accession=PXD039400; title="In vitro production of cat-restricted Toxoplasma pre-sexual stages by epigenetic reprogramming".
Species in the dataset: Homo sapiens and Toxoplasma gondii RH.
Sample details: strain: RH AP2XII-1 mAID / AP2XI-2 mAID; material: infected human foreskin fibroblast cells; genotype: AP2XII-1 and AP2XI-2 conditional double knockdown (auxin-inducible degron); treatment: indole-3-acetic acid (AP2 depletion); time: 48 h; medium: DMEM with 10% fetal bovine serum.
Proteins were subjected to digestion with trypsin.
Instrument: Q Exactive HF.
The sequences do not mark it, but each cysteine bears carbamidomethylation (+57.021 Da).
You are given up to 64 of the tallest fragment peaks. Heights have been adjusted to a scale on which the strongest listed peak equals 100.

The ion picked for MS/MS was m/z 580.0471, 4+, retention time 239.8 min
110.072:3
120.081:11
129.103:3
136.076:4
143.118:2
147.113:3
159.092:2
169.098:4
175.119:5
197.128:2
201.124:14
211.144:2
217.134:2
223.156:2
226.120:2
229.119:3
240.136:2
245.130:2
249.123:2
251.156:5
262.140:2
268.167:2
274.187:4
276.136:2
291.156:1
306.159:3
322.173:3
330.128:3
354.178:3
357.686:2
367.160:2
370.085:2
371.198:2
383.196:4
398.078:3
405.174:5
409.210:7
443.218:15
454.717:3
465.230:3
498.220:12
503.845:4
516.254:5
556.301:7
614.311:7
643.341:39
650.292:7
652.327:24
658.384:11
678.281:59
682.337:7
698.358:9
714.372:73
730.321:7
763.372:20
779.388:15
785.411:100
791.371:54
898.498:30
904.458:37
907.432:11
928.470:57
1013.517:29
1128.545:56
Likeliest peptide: EATEQHLLPAVDDLAASLHMR
Assignment confidence: very high, 99%
Formula: C99H161N29O33S; Monoisotopic mass: 2316.1532 Da; Error: +2.6 ppm; Source protein: Adenylosuccinate lyase (BN1205_049720, A0A125YJ65); Protein positions: 164-184; Neutral mass: 2316.159 Da; Residues whose order the peaks leave open: E1-L8, P9-A10
Peak annotations: [(110.072, "imm. H"), (169.098, "internal-PA"), (175.119, "y1"), (201.124, "internal-SL"), (211.144, "internal-LP"), (229.119, "internal-DL"), (268.167, "internal-PAV"), (306.159, "y2"), (322.173, "y5++"), (330.128, "internal-VDD"), (357.686, "y6++"), (383.196, "internal-PAVD"), (443.218, "y3"), (498.220, "internal-PAVDD"), (556.301, "y4"), (614.311, "y11++"), (643.341, "y5"), (678.281, "b6-H2O"), (698.358, "y13++"), (714.372, "y6"), (785.411, "y7"), (791.371, "b7-H2O"), (898.498, "y8"), (904.458, "b8-H2O"), (1013.517, "y9"), (1128.545, "y10")]